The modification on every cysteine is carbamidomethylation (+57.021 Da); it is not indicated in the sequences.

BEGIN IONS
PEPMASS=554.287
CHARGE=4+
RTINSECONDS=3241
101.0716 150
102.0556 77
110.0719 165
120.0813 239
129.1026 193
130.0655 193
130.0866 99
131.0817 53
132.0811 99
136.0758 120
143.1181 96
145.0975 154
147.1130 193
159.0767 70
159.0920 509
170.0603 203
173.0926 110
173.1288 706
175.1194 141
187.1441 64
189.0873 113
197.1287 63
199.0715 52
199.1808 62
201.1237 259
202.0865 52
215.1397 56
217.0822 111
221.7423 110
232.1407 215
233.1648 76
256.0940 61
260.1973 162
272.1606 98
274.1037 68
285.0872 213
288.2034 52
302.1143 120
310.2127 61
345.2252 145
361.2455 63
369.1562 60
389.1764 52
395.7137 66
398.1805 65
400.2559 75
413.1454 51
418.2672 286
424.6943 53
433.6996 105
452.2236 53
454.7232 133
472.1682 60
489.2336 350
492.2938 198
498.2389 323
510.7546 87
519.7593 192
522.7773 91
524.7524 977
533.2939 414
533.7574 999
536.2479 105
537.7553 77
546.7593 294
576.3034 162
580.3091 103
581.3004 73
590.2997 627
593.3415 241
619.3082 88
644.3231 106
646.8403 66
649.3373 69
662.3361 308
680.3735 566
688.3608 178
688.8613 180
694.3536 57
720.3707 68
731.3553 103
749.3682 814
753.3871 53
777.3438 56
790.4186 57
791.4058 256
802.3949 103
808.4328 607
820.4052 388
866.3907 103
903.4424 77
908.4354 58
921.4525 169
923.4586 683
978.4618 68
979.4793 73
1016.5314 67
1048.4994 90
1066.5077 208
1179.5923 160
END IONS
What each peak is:
y1 +K: 147.11
y2 +L: 260.20
y3 +T: 361.25
y4 +G: 418.27
y5 +D: 533.29
y6 +E: 662.34
y7 +S: 749.37
y8 +A: 820.41
y9 +T: 921.45
b2 +SL: 201.12
b3 +A: 272.16
b8: 908.44
b8 2+: 454.72
b9 2+ +S: 498.24
b10 +A: 1066.51
b10 2+: 533.76
b11 +L: 1179.59
b11 2+: 590.30
b12 2+ +L: 646.84
y1-H2O: 129.10
y1-NH3: 130.09
y4-H2O: 400.26
y6-H2O: 644.32
y7-H2O: 731.36
y8-H2O: 802.39
y9-H2O: 903.44
y9-H2O 2+: 452.22
y10-H2O: 1016.53
b9-H2O 2+: 489.23
b10-H2O: 1048.50
b10-H2O 2+: 524.75
b11-H2O 2+: 581.30
b13-H2O 2+: 688.36
a2: 173.13
internal SA-CO: 131.08
internal TA-CO: 145.10
internal SA: 159.08
internal TA: 173.09
internal LT-CO: 187.14
internal SE-CO: 189.09
internal LT-H2O: 197.13
internal SE-H2O: 199.07
internal LT: 215.14
internal SE: 217.08
internal DGT-H2O: 256.09
internal DGT: 274.10
immonium Q: 101.07
immonium E: 102.06
immonium H: 110.07
immonium F: 120.08
b13-H2O 2+ isotope: 688.86
Assignment: SLAFHHSQSALLTASEDGTLK at M+1
Probability correct: 0.90
Not ruled out: nothing close
Mods: none | Share of listed intensity explained: 59% | Taxon: Homo sapiens

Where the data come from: Biological source: Homo sapiens. Sample details: material: bladder tissue; method: LC-MS/MS, Q Exactive HF. Digest: trypsin. The technique used to fragment the peptides was HCD.